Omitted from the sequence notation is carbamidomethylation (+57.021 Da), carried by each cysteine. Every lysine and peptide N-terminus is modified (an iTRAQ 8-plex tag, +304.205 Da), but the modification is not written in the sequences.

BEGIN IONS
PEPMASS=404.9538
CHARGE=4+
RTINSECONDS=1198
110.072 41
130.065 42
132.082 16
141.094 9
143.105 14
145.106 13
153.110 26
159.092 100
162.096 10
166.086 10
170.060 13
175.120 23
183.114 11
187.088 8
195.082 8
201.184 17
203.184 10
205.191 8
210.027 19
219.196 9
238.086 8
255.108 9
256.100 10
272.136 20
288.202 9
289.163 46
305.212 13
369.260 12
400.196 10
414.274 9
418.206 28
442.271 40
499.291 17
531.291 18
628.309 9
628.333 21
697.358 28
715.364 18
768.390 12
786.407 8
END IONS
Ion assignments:
y1+: 175.120
y2+: 289.163
y3+: 418.206
y4+: 531.291
b1+: 442.271
b2+: 499.291
b3+: 628.333
b4+: 715.364
b5+: 786.407
y2-NH3+: 272.136
y3-H2O+: 400.196
y5-NH3+: 628.309
b4-H2O+: 697.358
b5-H2O+: 768.390
a1+: 414.274
H immonium: 110.072
W immonium: 159.092
intact tag: 305.212
Top candidate: HGESAWNLENR 0.99
Chemical formula: C62[13C]7H105N22[15N]O22 | Precursor mass error: -9.2 ppm | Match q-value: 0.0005 | Species: Felis catus | Neutral mass: 1615.786 Da

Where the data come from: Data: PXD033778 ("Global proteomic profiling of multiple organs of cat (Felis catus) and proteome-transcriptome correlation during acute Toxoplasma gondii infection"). The sample was prepared from Felis catus. Proteolysis was carried out with trypsin. Instrument = TripleTOF 5600.